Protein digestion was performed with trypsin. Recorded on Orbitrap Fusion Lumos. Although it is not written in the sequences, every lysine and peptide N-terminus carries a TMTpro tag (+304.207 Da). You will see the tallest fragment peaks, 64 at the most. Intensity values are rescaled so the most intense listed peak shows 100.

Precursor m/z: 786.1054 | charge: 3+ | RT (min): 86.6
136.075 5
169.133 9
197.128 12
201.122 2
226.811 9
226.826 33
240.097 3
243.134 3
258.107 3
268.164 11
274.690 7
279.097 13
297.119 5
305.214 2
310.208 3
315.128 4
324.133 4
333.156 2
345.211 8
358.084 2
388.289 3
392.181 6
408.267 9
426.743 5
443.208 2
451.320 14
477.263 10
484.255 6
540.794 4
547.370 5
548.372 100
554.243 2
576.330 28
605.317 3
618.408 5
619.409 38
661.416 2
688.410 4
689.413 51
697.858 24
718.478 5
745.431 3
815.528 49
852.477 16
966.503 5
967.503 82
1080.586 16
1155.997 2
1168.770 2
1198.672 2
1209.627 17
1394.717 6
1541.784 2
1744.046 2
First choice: GDVIYDIEQGFPVAPK
Confidence: confident
Modified residues: only the fixed ones; Elemental formula: C97[13C]14H172N20[15N]4O31; Error: -1.2 ppm; Share of listed intensity explained: 80%; Cleavages seen: 13 of 15; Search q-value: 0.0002; Measured neutral mass: 2355.294 Da
Fragment ions: Imm-Y = 136.075, internal PV-28 = 169.133, internal PV = 197.128, internal EQ-18 = 240.097, internal IE = 243.134, internal EQ = 258.107, internal PVA = 268.164, y2^2 = 274.690, internal YD = 279.097, internal EQG-18 = 297.119, tag ion = 305.214, y3^2 = 310.208, internal EQG = 315.128, internal QGF = 333.156, internal IYD = 392.181, y5^2 = 408.267, y1 = 451.320, b2 = 477.263, y2 = 548.372, b3 = 576.330, y3 = 619.409, a4 = 661.416, b4 = 689.413, y4 = 718.478, y5 = 815.528, b5 = 852.477, b6 = 967.503, b7 = 1080.586, b8 = 1209.627, b10 = 1394.717, b11 = 1541.784